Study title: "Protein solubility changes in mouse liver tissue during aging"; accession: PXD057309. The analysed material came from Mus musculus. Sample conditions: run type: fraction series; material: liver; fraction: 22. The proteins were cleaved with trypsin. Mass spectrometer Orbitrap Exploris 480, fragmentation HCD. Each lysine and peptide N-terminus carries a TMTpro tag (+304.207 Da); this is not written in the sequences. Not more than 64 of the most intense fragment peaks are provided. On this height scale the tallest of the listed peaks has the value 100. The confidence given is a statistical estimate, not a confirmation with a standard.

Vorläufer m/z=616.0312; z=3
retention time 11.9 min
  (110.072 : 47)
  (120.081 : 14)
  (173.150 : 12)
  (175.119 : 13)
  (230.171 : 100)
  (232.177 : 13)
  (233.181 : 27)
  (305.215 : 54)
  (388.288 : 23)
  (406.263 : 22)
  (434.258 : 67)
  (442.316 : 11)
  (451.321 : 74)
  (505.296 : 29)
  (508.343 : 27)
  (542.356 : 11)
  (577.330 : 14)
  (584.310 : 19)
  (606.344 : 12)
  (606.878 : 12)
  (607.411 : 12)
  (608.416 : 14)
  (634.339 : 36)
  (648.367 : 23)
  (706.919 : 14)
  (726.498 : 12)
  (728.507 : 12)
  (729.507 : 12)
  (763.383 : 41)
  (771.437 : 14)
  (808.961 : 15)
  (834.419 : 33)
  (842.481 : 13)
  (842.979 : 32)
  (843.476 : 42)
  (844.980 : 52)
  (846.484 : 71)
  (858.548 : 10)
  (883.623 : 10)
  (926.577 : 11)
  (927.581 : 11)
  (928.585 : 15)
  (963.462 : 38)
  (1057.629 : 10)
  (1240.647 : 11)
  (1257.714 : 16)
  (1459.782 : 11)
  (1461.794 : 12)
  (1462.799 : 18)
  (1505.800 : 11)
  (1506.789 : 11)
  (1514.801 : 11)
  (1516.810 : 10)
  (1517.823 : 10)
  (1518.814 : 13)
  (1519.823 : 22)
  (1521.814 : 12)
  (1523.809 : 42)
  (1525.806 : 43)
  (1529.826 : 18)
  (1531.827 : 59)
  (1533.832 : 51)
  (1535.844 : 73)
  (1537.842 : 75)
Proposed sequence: EAEEAEKK
Estimated confidence: 99%
Lower-ranked matches: nothing close
Mods: only the fixed ones | Molecular formula: C62[13C]21H139N13[15N]6O26 | Error: +2.8 ppm | Share of listed intensity explained: 28% | Species: Mus musculus
Matched peaks:
  (110.072 : 47) (n/a)
  (120.081 : 14) (n/a)
  (173.150 : 12) (n/a)
  (175.119 : 13) (n/a)
  (230.171 : 100) (n/a)
  (232.177 : 13) (n/a)
  (233.181 : 27) (n/a)
  (305.215 : 54) (intact tag)
  (388.288 : 23) (n/a)
  (406.263 : 22) (a1+)
  (434.258 : 67) (b1+)
  (442.316 : 11) (y2++)
  (451.321 : 74) (y1+)
  (505.296 : 29) (b2+)
  (508.343 : 27) (n/a)
  (542.356 : 11) (y4++)
  (577.330 : 14) (n/a)
  (584.310 : 19) (n/a)
  (606.344 : 12) (a3+)
  (606.878 : 12) (y5++)
  (607.411 : 12) (n/a)
  (608.416 : 14) (n/a)
  (634.339 : 36) (b3+)
  (648.367 : 23) (n/a)
  (706.919 : 14) (y7++)
  (726.498 : 12) (n/a)
  (728.507 : 12) (n/a)
  (729.507 : 12) (n/a)
  (763.383 : 41) (b4+)
  (771.437 : 14) (n/a)
  (808.961 : 15) (n/a)
  (834.419 : 33) (b5+)
  (842.481 : 13) (n/a)
  (842.979 : 32) (n/a)
  (843.476 : 42) (n/a)
  (844.980 : 52) (n/a)
  (846.484 : 71) (n/a)
  (858.548 : 10) (n/a)
  (883.623 : 10) (y2+)
  (926.577 : 11) (n/a)
  (927.581 : 11) (n/a)
  (928.585 : 15) (n/a)
  (963.462 : 38) (b6+)
  (1057.629 : 10) (n/a)
  (1240.647 : 11) (n/a)
  (1257.714 : 16) (n/a)
  (1459.782 : 11) (n/a)
  (1461.794 : 12) (n/a)
  (1462.799 : 18) (n/a)
  (1505.800 : 11) (n/a)
  (1506.789 : 11) (n/a)
  (1514.801 : 11) (n/a)
  (1516.810 : 10) (n/a)
  (1517.823 : 10) (n/a)
  (1518.814 : 13) (n/a)
  (1519.823 : 22) (n/a)
  (1521.814 : 12) (n/a)
  (1523.809 : 42) (n/a)
  (1525.806 : 43) (n/a)
  (1529.826 : 18) (n/a)
  (1531.827 : 59) (n/a)
  (1533.832 : 51) (n/a)
  (1535.844 : 73) (n/a)
  (1537.842 : 75) (n/a)